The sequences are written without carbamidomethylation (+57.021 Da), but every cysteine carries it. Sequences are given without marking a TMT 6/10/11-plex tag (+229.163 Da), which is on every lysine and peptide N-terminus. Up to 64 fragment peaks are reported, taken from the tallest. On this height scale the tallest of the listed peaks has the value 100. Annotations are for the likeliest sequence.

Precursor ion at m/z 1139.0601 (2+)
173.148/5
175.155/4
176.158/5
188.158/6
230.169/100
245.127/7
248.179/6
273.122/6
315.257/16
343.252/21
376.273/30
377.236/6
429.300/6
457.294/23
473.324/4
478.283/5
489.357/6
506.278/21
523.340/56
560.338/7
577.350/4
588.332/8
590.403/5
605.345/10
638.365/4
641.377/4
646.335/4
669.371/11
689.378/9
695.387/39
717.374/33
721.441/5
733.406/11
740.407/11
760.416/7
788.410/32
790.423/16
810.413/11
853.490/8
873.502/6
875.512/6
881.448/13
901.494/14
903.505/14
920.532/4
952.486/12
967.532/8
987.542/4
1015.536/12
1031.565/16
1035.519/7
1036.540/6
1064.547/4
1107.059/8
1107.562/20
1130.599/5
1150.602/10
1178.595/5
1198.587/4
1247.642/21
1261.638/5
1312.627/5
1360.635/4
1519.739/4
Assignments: y1+ = 376.273; y2+ = 523.340; y3+ = 638.365; y4+ = 695.387; y5+ = 810.413; y6+ = 881.448; y7+ = 952.486; b1+ = 343.252; b2+ = 457.294; b3+ = 588.332; b4+ = 717.374; b5+ = 788.410; b6+ = 901.494; b7+ = 1015.536; b8+ = 1178.595; y8-CH4SO+ = 1035.519; y9-CH4SO+ = 1198.587; y10-CH4SO+ = 1312.627; b9-CH4SO+ = 1261.638; a1+ = 315.257; a2+ = 429.300; a3+ = 560.338; a4+ = 689.378; a5+ = 760.416; a6+ = 873.502; a7+ = 987.542; a8+ = 1150.602; precursor-CH4SO++ = 1107.059; whole tag = 230.169; precursor-CH4SO++ isotope = 1107.562
Proposed peptides: {"LNMEAINYM[+15.9949]AADGDFK": 0.99}
Chemical formula: C94[13C]8H159N21[15N]2O31S2
Mass error: -7.3 ppm
Cleavages seen: 15 of 15
Precursor neutral mass: 2276.106 Da
Residues the ladder does not order: none

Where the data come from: Proteolytic enzyme: trypsin. Tandem mass spectra were obtained by HCD.